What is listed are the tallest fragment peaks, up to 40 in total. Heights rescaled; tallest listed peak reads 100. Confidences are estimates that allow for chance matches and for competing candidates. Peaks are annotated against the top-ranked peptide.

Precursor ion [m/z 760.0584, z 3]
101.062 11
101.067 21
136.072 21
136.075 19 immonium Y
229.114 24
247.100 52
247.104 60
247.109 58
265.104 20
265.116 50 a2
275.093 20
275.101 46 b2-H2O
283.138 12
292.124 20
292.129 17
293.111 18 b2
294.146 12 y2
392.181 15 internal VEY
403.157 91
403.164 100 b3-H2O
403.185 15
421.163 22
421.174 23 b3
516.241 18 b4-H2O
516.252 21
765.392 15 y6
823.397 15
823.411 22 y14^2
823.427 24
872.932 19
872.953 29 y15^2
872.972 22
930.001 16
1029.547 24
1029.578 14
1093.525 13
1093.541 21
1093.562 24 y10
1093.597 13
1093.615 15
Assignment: EYQIVEYFLGSALKDEVM(+15.99)K (strong, 90%)
Modified residues: oxidation on M18
Bond coverage: 7 of 18
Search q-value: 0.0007
From protein: Small ribosomal subunit protein uS5 (CHLRE_01g039250v5, A0A2K3E794)
Organism: Chlamydomonas reinhardtii
Precursor neutral mass: 2277.153 Da

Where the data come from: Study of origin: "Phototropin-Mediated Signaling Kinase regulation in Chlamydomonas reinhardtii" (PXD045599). Taxon: Chlamydomonas reinhardtii. The digest was prepared with trypsin. The mass spectrometer used for acquisition was TripleTOF 5600.